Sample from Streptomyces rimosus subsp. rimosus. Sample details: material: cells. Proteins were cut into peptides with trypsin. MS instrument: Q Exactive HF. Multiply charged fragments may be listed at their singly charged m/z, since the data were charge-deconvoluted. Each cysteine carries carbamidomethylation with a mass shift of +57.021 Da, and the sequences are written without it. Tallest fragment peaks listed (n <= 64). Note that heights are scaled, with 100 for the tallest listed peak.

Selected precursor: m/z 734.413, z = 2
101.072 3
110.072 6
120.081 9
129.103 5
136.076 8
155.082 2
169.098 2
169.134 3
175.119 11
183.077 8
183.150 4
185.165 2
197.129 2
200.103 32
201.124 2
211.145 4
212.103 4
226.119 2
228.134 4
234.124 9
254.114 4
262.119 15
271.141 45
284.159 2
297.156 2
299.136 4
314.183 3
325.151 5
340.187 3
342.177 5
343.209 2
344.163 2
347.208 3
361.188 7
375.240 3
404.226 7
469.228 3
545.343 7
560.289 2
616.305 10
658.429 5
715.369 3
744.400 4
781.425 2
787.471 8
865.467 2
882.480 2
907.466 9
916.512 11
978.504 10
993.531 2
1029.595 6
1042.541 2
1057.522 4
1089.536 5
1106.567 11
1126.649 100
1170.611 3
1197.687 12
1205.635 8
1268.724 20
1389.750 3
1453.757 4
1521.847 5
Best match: AQAAPLEELGITVR [0.99]
PTMs: none
Theoretical neutral mass: 1466.8093 Da
Share of listed intensity explained: 62%
Backbone bonds with an ion: 10 of 13
Measured neutral mass: 1466.811 Da
Fragment ions: 101.072 imm(Q); 169.098 int AP; 175.119 y1; 183.077 b2-NH3; 183.150 int PL-CO; 200.103 b2; 201.124 int TV; 211.145 int PL; 254.114 b3-NH3; 271.141 b3; 314.183 a4; 325.151 b4-NH3; 340.187 int PLE; 342.177 b4; 375.240 y3; 469.228 int PLEE; 545.343 y5; 658.429 y6; 787.471 y7; 916.512 y8; 1029.595 y9; 1126.649 y10; 1197.687 y11; 1268.724 y12